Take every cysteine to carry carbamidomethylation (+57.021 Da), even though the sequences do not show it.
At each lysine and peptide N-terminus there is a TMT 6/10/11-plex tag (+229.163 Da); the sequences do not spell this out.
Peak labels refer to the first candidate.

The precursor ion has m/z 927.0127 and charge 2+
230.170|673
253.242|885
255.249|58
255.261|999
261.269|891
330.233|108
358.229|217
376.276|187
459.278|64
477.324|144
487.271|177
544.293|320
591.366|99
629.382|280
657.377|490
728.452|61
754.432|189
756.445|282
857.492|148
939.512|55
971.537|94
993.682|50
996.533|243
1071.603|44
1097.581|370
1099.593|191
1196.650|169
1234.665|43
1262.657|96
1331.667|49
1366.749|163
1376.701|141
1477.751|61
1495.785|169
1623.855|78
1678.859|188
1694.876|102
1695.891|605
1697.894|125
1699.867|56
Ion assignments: cleaved tag = 230.17 | a1+ = 330.23 | b1+ = 358.23 | y1+ = 376.28 | a2+ = 459.28 | y2+ = 477.32 | b2+ = 487.27 | b3+ = 544.29 | y3+ = 591.37 | a4+ = 629.38 | b4+ = 657.38 | a5+ = 728.45 | y4+ = 754.43 | b5+ = 756.45 | b6+ = 857.49 | y6+ = 939.51 | b8+ = 971.54 | y7+ = 996.53 | a9+ = 1071.60 | y8+ = 1097.58 | b9+ = 1099.59 | y9+ = 1196.65 | a10+ = 1234.67 | b10+ = 1262.66 | y11+ = 1366.75 | b11+ = 1376.70 | b12+ = 1477.75 | y12+ = 1495.79
Candidates:
  QEGLVTGGQYNTK (confidence 99%)
Mods: only the fixed ones; Elemental formula: C75[13C]8H135N19[15N]2O26; Calculated mass: 1852.0096 Da; Intensity explained: 56%; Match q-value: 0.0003; Taxon: Mytilus galloprovincialis; Stretches of unproven order: none

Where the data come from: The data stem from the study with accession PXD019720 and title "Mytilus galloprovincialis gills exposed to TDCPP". The sample was taken from Mytilus galloprovincialis. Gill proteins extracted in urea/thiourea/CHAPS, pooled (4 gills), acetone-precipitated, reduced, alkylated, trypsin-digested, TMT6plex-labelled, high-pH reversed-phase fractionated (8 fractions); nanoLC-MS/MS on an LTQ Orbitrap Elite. Recorded for this sample: run type: fraction series; material: gills; mixed conditions: control, solvent control (acetone) and TDCPP 10 µg/L at 7 and 28 days; extract: high pH reversed-phase peptide fraction; fraction: fraction 4. For digestion, trypsin was used. Acquired on LTQ Orbitrap Elite.